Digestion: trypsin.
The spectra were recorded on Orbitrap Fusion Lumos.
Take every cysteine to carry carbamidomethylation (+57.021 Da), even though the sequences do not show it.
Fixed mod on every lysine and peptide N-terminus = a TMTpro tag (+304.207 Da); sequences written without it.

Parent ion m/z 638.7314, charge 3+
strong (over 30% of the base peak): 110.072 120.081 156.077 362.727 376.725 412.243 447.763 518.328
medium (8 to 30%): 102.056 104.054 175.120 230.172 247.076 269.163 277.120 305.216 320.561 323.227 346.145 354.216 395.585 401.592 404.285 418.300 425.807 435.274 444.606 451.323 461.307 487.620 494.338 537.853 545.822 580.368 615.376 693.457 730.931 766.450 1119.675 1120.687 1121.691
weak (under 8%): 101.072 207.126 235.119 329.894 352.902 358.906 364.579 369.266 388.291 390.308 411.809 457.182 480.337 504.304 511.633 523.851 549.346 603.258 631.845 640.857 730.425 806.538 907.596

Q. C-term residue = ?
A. K, lysine.

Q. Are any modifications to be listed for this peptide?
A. Negative.

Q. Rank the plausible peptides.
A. VNPHAALTLLEK
Reliability: 0.99

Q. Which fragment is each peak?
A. y1 = 451.323; y2 = 580.368; y3 = 693.457; y4 = 806.538; b1 = 404.285; b2 = 518.328; b3 = 615.376; b4 2+ = 376.725; b5 2+ = 412.243; b6 2+ = 447.763; b7 2+ = 504.304; b8-H2O 2+ = 545.822; immonium E = 102.056; immonium H = 110.072; whole tag = 305.216

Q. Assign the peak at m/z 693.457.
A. That's y3 at m/z 693.457, in other words the last 3 residues (LEK), charge 1+.

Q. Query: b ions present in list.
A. b1, b2, b3, b4, b5, b6 and b7.

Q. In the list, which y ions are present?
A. y1, y2, y3 and y4.